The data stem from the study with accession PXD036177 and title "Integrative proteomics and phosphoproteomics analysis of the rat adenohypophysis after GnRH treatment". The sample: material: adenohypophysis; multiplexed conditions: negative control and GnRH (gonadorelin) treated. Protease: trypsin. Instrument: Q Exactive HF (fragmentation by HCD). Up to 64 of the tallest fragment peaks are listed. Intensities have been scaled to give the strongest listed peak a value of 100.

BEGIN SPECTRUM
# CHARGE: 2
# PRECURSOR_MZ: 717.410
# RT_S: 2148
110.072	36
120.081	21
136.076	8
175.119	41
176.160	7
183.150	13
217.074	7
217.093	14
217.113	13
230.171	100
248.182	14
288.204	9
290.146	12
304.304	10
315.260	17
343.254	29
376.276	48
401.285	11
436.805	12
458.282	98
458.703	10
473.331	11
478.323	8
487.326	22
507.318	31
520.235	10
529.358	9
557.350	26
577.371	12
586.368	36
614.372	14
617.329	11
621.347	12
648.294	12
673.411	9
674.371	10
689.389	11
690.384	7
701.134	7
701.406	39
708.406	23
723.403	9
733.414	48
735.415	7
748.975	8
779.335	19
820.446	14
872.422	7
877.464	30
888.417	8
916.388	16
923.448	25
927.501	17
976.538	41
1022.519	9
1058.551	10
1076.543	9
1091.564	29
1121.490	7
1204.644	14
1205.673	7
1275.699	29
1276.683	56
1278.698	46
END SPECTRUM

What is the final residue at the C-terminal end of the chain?
K = lysine.

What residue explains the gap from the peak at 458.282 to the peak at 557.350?
It works out to 99.068, which fits valine (V) (residue mass 99.068).

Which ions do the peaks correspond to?
230.171 cleaved tag
315.260 a1
343.254 b1
376.276 y1
458.282 b2
507.318 y2
529.358 a3
557.350 b3
614.372 b4
673.411 a5
701.406 b5
708.406 prec-H2O²⁺
733.414 y4
820.446 y5
877.464 y6
927.501 b7
976.538 y7
1058.551 b8
1091.564 y8

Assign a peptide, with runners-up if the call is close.
[TMT6plex]-LDVGSPEMK[TMT6plex] - 0.99

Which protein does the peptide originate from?
B-cell receptor-associated protein (Bcap31, A0A0G2JXK2), residues 202 to 210.